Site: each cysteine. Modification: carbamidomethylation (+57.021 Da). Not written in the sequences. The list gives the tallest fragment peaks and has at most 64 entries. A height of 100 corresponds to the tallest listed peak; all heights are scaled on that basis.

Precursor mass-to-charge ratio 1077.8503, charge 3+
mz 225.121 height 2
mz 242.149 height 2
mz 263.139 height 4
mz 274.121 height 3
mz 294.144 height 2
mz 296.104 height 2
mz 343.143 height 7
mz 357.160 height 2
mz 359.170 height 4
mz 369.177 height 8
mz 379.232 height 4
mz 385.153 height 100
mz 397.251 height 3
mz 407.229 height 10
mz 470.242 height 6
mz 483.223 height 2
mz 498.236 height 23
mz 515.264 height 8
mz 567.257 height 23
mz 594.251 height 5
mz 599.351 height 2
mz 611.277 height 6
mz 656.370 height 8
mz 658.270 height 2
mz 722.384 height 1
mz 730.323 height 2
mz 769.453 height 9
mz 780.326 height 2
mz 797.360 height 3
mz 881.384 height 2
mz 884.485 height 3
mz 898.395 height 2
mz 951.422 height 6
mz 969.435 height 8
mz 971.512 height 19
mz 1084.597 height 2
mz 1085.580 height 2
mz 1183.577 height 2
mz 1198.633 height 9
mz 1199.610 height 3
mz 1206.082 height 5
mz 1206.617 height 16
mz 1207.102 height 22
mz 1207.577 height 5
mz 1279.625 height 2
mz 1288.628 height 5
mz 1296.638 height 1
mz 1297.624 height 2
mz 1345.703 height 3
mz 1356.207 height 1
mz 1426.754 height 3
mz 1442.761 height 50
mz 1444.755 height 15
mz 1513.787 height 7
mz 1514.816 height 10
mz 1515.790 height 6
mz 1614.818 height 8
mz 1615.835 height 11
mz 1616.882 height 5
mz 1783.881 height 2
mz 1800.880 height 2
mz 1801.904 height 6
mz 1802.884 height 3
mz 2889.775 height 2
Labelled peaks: 397.251: y3 +HIK, 599.351: y5 +TT, 656.370: y6 +G, 769.453: y7 +L, 884.485: y8 +D, 971.512: y9 +S, 1084.597: y10 +I, 1198.633: y11 +N, 1345.703: y12 +F, 1442.761: y13 +P, 1513.787: y14 +A, 1614.818: y15 +T, 1206.082: y22^2+, 225.121: b2 +(-17.03)-QL, 385.153: b3 +C, 498.236: b4 +L, 658.270: b5 +C, 1783.881: y16-NH3, 357.160: a3, 470.242: a4, 274.121: internal-LC, 359.170: internal-WTA, 369.177: internal-PGVD, 611.277: internal-PGVDNQ, 1615.835: y15 isotope
Top candidate: (-17.03)-QLCLCYPGVDNQWTAPFNISDLGTTHIK
Confidence: 0.99
Could also be: none found
PTMs: cyclisation to pyroglutamate on the N-terminus | Formula: C144H215N37O44S2 | Theoretical neutral mass: 3230.5165 Da | Error: +3.9 ppm | Share of listed intensity explained: 59% | From protein: Vacuolar protein sorting-associated protein (SMACR_09548, A0A8S8ZY54) | Species: Sordaria macrospora | Precursor neutral mass: 3230.529 Da

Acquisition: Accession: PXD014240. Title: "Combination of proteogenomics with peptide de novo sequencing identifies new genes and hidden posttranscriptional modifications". Organism of origin: Sordaria macrospora. Recorded for this sample: strain: R19027 (wild type); genotype: wild type; genome: PRJNA391581; material: mycelium; time: 7 days; medium: BMM liquid medium; method: trypsin digestion, pH 8. The digesting enzyme was trypsin.